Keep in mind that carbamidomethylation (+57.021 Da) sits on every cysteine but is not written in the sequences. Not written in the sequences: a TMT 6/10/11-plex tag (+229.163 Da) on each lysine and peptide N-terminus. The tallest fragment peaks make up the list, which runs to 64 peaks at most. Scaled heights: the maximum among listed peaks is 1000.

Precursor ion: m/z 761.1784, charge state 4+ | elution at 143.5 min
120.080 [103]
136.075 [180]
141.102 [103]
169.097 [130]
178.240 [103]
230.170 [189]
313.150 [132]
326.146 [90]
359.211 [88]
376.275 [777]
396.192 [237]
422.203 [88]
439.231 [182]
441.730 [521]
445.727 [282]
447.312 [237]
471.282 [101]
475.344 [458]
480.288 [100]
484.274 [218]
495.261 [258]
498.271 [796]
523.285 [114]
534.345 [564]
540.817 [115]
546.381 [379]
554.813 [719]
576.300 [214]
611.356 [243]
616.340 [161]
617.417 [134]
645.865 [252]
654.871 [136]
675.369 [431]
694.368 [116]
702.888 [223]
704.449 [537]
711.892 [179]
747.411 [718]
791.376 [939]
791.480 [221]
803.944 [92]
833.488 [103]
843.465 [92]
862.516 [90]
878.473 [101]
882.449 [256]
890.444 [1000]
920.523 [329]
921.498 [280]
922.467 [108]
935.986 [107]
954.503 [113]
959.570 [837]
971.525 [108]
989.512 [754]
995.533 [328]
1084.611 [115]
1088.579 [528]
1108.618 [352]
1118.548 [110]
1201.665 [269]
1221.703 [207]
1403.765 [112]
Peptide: IHETGDIIISNAYVDLVPASGISAK
Estimated confidence: secure
Modifications: only the fixed ones; Chemical formula: C131[13C]8H227N31[15N]2O42; Bond coverage: 16 of 24; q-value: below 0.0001; Protein match: Hydroxysteroid 17-beta dehydrogenase 4 (HSD17B4, A0ABI7YI61); Location: 619-643; Organism: Felis catus; Residues the ladder does not order: I1-D6, Y13-V14, L16-V17, G21-I22
Fragment assignments: [(136.075, "Imm-Y"), (141.102, "PA-CO internal"), (169.097, "PA internal"), (230.170, "intact tag"), (313.150, "PASG internal"), (376.275, "y1"), (441.730, "b6^2"), (447.312, "y2"), (471.282, "y8-H2O^2"), (480.288, "y8^2"), (498.271, "b7^2"), (534.345, "y3"), (554.813, "b8^2"), (611.356, "b9^2"), (645.865, "b10-H2O^2"), (654.871, "b10^2"), (702.888, "b11-H2O^2"), (704.449, "y5"), (711.892, "b11^2"), (747.411, "b12^2"), (791.480, "y6"), (862.516, "y7"), (878.473, "b14^2"), (882.449, "b6"), (935.986, "b15^2"), (959.570, "y8"), (995.533, "b7"), (1108.618, "b8"), (1221.703, "b9")]

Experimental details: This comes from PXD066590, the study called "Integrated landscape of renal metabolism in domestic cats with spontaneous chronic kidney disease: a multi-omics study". The sample originates from Felis catus. The sample: material: kidney cortex. The digesting enzyme was trypsin. Instrument used: Orbitrap Fusion Lumos.